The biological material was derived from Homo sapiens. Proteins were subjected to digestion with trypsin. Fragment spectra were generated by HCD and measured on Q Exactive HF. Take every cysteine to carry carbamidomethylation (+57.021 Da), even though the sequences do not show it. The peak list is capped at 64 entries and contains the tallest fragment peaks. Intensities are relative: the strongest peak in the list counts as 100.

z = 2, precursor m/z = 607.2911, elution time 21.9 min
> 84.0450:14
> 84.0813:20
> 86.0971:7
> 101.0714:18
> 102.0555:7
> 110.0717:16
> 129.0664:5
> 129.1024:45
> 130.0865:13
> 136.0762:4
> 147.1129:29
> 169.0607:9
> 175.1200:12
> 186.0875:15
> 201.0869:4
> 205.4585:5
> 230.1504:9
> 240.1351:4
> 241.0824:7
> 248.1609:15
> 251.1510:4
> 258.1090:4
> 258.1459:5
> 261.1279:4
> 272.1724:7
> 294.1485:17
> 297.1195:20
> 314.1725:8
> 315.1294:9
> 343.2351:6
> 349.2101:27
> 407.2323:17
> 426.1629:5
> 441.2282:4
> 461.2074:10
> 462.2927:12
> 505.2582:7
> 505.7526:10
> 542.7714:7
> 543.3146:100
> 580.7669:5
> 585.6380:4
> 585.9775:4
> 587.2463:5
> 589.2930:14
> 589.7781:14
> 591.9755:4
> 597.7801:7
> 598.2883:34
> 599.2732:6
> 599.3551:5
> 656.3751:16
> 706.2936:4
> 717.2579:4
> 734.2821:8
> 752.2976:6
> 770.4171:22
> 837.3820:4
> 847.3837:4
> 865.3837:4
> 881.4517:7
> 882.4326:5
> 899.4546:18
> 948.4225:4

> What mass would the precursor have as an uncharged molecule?
(m/z − 1.00728) × 2 = 1212.568 Da.

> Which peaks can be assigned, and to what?
147.11: y1+ +K, 248.16: y2+ +T, 349.21: y3+ +T, 462.29: y4+ +I, 599.36: y5+ +H, 656.38: y6+ +G, 770.42: y7+ +N, 899.45: y8+ +E, 542.77: y10++ +GQ, 315.13: b3+ +EGQ, 752.30: b7+, 865.38: b8+ +I, 129.10: y1-H2O+, 130.09: y1-NH3+, 230.15: y2-H2O+, 881.45: y8-H2O+, 882.43: y8-NH3+, 441.23: y8-H2O++, 505.26: y9-H2O++, 505.75: y9-NH3++, 169.06: b2-H2O+, 297.12: b3-H2O+, 426.16: b4-H2O+, 734.28: b7-H2O+, 847.38: b8-H2O+, 948.42: b9-H2O+, 102.06: a1+, 837.38: a8+, 598.29: p-H2O++, 186.09: internal GQ, 251.15: internal HI, 258.11: internal QE, 84.05: Imm-E-H2O, 84.08: Imm-K-NH3, 86.10: Imm-L/I, 101.07: Imm-Q, 110.07: Imm-H

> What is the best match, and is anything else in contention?
  EGQENGHITTK, 90%